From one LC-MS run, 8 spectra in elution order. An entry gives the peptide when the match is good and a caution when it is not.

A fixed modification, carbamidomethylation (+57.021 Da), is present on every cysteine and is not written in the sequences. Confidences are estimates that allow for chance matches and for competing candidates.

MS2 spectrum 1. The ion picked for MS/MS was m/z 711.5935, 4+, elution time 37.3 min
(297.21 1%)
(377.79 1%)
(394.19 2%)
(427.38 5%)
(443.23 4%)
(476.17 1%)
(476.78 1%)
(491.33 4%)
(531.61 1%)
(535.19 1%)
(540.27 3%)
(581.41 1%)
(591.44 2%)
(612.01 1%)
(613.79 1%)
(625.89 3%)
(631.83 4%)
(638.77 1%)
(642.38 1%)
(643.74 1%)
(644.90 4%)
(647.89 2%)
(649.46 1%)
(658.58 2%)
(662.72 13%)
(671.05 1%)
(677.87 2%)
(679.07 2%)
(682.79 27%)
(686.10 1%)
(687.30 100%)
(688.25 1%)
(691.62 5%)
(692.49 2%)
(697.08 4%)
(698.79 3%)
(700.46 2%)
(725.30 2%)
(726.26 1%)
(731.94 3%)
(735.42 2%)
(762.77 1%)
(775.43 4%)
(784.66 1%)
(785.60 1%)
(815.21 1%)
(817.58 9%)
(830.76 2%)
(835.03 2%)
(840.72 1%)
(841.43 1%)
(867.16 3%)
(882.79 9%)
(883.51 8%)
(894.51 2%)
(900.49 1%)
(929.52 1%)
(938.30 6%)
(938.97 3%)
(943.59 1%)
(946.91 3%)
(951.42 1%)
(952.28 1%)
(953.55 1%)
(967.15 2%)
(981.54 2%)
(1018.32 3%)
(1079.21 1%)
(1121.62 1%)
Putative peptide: KPPAPPS[+79.9663]PVQSQSPSTNWS[+79.9663]PAVPAKK, 85%; alternatively KPPAPPS[+79.9663]PVQSQSPS[+79.9663]TNWSPAVPAKK, 5%
These differ only in where the modification sits.
Modifications: phosphorylation on S7 and phosphorylation on S19; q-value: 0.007
Interpreted peaks under the best match:
ion	m/z
b9-98^2	427.38
y4	443.23
y17^3	631.83
precursor-98^4	687.30
y19^3	697.08
y13^2	731.94
y14^2	775.43
y22^3	817.58
y16^2	882.79
y17^2	946.91
b19-98^2	1018.32

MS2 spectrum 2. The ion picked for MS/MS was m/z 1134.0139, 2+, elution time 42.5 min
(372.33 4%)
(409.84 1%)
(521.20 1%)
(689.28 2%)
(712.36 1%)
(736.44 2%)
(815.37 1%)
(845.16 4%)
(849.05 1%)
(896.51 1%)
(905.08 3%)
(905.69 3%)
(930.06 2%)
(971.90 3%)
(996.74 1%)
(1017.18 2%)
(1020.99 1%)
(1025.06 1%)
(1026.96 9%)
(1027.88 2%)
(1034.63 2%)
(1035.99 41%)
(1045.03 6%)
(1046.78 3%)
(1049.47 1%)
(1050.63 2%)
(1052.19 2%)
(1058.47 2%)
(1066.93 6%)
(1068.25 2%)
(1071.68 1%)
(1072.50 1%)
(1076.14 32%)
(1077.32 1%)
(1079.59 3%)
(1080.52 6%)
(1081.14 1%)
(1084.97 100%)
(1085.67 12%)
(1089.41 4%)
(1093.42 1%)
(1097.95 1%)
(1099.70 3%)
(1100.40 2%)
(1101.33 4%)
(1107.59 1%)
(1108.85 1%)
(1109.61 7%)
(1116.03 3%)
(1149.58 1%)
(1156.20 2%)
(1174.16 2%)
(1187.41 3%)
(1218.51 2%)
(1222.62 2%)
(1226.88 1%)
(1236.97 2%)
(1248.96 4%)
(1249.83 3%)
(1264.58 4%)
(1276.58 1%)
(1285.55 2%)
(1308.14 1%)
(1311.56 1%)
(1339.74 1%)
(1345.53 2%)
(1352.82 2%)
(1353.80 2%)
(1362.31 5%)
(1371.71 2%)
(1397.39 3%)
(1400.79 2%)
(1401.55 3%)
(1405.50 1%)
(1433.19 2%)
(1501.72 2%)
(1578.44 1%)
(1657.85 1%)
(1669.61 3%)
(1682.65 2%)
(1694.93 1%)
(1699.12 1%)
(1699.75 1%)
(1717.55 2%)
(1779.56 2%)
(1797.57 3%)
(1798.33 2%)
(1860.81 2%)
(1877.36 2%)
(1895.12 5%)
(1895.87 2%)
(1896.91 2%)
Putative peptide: KIVETINS[+79.9663]DS[+79.9663]DSEFGIPKK, 65%; alternatively KIVET[+79.9663]INSDS[+79.9663]DSEFGIPKK, 20%; alternatively KIVET[+79.9663]INS[+79.9663]DSDSEFGIPKK, 5%
These differ only in where the modification sits.
Interpreted peaks under the best match:
ion	m/z
y3	372.33
y8	905.69
b9	1080.52
precursor-98^2	1084.97
y10-98	1089.41
b10-98	1149.58
y10	1187.41
b11-98	1264.58
b11-17	1345.53
y15-98	1699.75

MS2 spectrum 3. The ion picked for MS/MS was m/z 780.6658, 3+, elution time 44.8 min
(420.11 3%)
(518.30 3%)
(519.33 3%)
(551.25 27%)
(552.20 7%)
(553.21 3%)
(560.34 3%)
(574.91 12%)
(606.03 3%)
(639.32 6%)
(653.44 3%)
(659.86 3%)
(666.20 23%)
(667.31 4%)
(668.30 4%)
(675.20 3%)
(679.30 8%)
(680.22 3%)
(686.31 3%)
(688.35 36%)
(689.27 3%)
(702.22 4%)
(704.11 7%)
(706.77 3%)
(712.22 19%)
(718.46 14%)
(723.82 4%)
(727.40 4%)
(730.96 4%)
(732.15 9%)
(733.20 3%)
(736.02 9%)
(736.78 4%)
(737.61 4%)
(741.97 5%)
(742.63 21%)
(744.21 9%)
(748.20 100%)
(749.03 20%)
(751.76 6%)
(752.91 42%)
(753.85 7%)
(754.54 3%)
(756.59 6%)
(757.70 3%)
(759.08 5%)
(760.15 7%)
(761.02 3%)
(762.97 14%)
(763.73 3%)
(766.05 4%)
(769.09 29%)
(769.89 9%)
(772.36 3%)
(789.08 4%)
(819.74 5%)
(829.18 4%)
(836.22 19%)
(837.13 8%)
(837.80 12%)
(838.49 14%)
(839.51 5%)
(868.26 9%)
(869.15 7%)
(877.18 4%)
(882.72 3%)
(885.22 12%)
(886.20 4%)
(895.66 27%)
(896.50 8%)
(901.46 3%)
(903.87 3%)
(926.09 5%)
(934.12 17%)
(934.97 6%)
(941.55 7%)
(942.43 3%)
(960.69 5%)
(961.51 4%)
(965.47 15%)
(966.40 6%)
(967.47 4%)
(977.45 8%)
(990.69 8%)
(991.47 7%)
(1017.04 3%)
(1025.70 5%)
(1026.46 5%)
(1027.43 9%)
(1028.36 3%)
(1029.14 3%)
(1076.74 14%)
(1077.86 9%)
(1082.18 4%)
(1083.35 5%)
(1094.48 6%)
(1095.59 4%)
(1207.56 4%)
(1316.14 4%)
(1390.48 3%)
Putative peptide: TSTAIMSHHS[+79.9663]LEEGLDMMNR, 90%; alternatively TSTAIMS[+79.9663]HHSLEEGLDMMNR, 10%
These differ only in where the modification sits.
Modifications: phosphorylation on S10; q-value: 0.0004
Interpreted peaks under the best match:
ion	m/z
y3	420.11
b10-98^2	518.30
y4	551.25
y4 M+1	552.20
b11-98^2	574.91
y5	666.20
y5 M+1	667.31
precursor-98^3	748.20
b13^2	752.91
b15-98^2	789.08
y7	836.22
y7 M+1	837.13
b15^2	837.80
y14^2	868.26
y15-98^2	885.22
b16^2	895.66
y15^2	934.12
y8	965.47
y18-98^2	1027.43
y18^2	1076.74
y9	1094.48
y9 M+1	1095.59
y10	1207.56

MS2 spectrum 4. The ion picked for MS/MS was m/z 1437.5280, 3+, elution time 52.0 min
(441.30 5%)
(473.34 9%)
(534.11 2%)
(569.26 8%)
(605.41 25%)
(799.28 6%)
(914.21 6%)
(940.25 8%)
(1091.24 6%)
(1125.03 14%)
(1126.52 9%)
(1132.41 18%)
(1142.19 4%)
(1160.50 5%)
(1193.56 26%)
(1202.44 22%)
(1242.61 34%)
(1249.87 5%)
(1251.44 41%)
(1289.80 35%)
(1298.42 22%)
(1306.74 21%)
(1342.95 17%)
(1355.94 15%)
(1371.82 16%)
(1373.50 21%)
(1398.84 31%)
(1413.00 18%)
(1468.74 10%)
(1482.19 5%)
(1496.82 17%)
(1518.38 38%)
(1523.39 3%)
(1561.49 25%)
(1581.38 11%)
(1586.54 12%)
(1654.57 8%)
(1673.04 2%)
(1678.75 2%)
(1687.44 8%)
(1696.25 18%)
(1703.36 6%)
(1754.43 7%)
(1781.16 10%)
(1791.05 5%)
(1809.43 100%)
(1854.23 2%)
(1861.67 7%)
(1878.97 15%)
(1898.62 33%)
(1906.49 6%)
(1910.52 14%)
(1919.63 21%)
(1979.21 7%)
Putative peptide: FSEMMDHMGGDEDVDLPEVDGADDDSQDS[+79.9663]DDEKMPDLE, 75%; alternatively FSEMMDHMGGDEDVDLPEVDGADDDS[+79.9663]QDSDDEKMPDLE, 15%
These differ only in where the modification sits.
Interpreted peaks under the best match:
ion	m/z
y4	473.34
y9	1091.24
b20^2	1125.03
y10-98	1160.50
y22-98^2	1202.44
y22^2	1251.44
b37-98^3 or y37-98^3	1355.94
y11	1373.50
b13	1482.19
b28-18^2 or b28-17^2	1518.38
b29-98^2	1561.49
b14	1581.38
b15	1696.25
y14	1703.36
b32-18^2	1781.16
b16	1809.43
b33^2	1854.23
b34-18^2	1910.52
b34^2	1919.63

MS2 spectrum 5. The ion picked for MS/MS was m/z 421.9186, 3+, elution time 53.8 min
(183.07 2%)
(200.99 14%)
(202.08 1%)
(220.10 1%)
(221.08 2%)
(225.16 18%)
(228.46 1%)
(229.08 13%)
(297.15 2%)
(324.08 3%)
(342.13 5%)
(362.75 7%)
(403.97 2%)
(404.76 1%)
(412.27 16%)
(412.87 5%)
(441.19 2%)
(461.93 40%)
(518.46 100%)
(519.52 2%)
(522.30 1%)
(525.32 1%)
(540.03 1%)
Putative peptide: DLLVVAHDLIR, 99%
Modifications: none; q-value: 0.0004
Interpreted peaks:
ion	m/z
a2 or y3^2	200.99
b2	229.08
b3-18	324.08
b3	342.13
y6^2	362.75
y7^2	412.27
b4	441.19
y8^2	461.93
y9^2	518.46

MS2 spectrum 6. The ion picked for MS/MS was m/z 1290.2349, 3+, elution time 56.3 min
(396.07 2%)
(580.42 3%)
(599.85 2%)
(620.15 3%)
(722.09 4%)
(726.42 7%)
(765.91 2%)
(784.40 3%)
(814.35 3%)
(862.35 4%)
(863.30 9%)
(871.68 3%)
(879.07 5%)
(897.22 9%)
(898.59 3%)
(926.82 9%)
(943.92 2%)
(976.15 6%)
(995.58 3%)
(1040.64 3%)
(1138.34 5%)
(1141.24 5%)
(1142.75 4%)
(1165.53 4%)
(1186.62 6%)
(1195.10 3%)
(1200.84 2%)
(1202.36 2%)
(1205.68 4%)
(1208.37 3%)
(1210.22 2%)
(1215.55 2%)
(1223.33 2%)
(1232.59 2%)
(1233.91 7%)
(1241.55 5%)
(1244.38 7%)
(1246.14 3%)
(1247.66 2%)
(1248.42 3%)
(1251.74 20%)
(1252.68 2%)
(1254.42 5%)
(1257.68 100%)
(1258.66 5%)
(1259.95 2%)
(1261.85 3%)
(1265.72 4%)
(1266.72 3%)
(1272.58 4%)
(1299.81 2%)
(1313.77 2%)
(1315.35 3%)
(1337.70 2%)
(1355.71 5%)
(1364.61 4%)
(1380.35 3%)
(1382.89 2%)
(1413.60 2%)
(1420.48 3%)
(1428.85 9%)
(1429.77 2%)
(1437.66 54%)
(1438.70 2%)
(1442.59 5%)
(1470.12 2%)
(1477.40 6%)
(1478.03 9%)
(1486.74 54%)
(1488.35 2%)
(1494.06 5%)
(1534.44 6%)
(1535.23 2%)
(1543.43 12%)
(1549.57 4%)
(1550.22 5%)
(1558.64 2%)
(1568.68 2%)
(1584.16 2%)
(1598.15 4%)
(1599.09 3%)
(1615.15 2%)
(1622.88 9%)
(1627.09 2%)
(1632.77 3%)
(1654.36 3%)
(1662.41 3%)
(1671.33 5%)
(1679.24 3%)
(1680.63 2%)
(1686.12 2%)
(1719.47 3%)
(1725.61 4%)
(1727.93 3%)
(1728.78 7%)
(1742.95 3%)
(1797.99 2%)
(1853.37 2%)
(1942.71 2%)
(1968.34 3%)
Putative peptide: LGGSVLEQIPFLQNCEDEDS[+79.9663]DEDDELDSVQHKK, 98%
Modifications: phosphorylation on S20; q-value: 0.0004
Interpreted peaks:
ion	m/z
y14^2	863.30
b9	897.22
b12	1254.42
precursor-98^3	1257.68
y22-98^2	1315.35
y23-18^2	1428.85
y23^2 or y24-98^2	1437.66
y12	1442.59
y24-17^2 or y24-18^2	1478.03
y24^2	1486.74
y25-98^2	1494.06
y25^2	1543.43
y27-98^2	1622.88
y28-98^2	1679.24

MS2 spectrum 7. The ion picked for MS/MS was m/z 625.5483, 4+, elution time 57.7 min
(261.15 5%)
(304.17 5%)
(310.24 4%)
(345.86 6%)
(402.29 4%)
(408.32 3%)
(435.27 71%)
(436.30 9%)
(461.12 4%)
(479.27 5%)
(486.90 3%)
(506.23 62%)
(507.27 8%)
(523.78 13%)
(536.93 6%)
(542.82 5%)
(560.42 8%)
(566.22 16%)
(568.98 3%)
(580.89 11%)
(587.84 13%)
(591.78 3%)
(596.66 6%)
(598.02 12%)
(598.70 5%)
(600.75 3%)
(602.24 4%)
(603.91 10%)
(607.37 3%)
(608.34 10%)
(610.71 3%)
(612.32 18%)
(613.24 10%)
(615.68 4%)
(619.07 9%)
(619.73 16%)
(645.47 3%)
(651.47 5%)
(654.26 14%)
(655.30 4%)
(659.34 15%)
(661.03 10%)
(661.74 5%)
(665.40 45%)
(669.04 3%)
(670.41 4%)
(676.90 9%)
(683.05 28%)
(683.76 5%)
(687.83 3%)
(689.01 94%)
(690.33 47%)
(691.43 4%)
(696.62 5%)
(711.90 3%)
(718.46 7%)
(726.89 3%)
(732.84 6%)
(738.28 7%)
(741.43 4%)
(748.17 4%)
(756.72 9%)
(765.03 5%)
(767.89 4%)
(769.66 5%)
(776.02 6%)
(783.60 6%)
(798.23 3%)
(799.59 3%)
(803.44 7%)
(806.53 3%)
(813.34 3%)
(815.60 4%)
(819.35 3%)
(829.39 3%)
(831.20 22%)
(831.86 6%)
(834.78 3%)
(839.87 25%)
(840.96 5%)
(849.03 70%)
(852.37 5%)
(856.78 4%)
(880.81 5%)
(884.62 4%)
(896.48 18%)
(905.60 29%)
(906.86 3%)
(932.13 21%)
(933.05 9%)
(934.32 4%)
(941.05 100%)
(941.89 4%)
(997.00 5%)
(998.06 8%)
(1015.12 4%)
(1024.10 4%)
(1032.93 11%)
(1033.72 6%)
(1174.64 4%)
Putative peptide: EGMTKDECLQFTANALALAMER, 99%
Modifications: only the fixed ones; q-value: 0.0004
Interpreted peaks:
ion	m/z
y2	304.17
y3	435.27
y3 M+1	436.30
y4	506.23
y4 M+1	507.27
y11^2	580.89
y12^2	654.26
y6	690.33
y6 M+1	691.43
y13^2	718.46
b13^2	756.72
y7	803.44
b15-18^2	839.87
b15^2	849.03
b16-18^2	896.48
b16^2	905.60
b17-18^2	932.13
b17^2	941.05
b19^2	1032.93

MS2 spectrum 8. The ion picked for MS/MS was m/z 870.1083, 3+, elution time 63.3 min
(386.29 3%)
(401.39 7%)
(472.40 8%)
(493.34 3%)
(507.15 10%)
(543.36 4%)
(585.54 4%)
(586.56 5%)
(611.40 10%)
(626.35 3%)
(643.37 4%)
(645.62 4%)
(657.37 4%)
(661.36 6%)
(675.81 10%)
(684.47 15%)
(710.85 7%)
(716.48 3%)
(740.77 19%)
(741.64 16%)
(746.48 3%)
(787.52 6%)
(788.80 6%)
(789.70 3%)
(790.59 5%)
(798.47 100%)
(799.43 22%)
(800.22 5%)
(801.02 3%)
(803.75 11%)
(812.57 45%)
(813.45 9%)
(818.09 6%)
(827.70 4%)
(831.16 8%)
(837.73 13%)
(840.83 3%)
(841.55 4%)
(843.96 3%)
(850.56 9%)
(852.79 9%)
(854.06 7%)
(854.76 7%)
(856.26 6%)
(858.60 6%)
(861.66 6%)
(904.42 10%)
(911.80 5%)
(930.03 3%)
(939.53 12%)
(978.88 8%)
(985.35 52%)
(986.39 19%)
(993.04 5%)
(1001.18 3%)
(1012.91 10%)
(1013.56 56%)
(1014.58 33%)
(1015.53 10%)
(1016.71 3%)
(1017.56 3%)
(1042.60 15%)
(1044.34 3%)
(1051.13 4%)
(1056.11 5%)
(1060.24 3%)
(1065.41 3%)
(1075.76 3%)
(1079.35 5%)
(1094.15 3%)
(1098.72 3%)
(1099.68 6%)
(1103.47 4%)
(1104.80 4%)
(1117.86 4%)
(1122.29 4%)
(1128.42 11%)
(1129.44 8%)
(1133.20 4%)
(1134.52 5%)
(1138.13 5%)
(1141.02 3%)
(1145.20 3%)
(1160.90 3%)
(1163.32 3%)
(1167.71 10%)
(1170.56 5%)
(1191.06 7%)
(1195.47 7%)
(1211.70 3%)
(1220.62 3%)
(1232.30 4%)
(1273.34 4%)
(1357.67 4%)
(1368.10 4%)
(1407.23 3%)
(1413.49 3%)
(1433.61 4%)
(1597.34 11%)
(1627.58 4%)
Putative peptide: WREGEQAQPLGDLDPEAMLAILR, 99%
Modifications: none; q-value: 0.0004
Interpreted peaks:
ion	m/z
y4 or b3	472.40
y9^2	507.15
b12-17^2 or b12-18^2	675.81
b12^2	684.47
y6	716.48
b13^2	740.77
y7	787.52
b14^2	798.47
y15^2	812.57
b15-18^2	837.73
b8	985.35
b8 M+1	986.39
b18^2	1012.91
y9	1013.56
y9 M+1	1014.58
b9-17	1065.41
y10	1128.42
y10 M+1	1129.44
b10	1195.47
y22^2	1211.70

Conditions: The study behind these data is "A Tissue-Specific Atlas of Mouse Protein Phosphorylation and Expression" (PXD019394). Sample source (organism): Mus musculus. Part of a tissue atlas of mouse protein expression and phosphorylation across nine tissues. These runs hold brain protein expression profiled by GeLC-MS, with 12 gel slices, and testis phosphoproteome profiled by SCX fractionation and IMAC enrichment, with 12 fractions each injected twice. Conditions of this sample: run type: fraction series; material: testis; extract: phosphopeptides, SCX-IMAC enrichment; fraction: 11. The peptides result from digestion with trypsin. MS2 spectra: CID, acquired on LTQ Orbitrap. MS2 resolution: low (0.5 m/z tolerance).